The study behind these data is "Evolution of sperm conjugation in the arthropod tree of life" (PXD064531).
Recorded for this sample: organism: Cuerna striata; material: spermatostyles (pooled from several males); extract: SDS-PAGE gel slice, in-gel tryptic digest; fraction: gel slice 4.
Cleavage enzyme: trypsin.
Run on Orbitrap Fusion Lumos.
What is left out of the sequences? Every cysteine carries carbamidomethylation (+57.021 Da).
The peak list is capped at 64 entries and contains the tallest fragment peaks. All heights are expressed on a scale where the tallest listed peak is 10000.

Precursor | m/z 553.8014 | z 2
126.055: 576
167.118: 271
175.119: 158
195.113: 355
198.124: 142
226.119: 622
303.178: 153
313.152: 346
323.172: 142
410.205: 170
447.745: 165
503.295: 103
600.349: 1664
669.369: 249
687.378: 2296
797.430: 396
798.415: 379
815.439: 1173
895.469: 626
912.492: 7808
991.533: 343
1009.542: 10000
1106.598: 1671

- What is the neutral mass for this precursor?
  In daltons, 1105.588, from (m/z − 1.00728) × 2.

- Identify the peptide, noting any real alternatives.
  PPPQSPTVAGR
Estimated confidence: 99%

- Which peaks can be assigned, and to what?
  a(2): 167.118
y(1): 175.119
b(2): 195.113
internal PQ-CO: 198.124
internal PQ: 226.119
y(3): 303.178
internal PQS: 313.152
internal PPQ: 323.172
internal PPQS: 410.205
y(9)-H2O^2: 447.745
y(5): 503.295
y(6): 600.349
y(7)-H2O: 669.369
y(7): 687.378
y(8)-H2O: 797.430
y(8)-NH3: 798.415
y(8): 815.439
y(9)-NH3: 895.469
y(9): 912.492
y(10)-H2O: 991.533
y(10): 1009.542
parent: 1106.598

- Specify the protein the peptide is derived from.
  15-hydroxyprostaglandin dehydrogenase (g.22184, A0A1B6EI92, Cuerna arida), residues 198 to 208.

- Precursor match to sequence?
  Referenced to the computed m/z of 553.8013, the error is +0.2 ppm.

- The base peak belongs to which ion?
  The signal at m/z 1009.542 is annotated y(10): the last 10 residues (PPQSPTVAGR), charge 1+.

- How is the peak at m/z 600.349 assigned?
  The m/z 600.349 peak is y(6), meaning the last 6 residues (PTVAGR), charge 1+.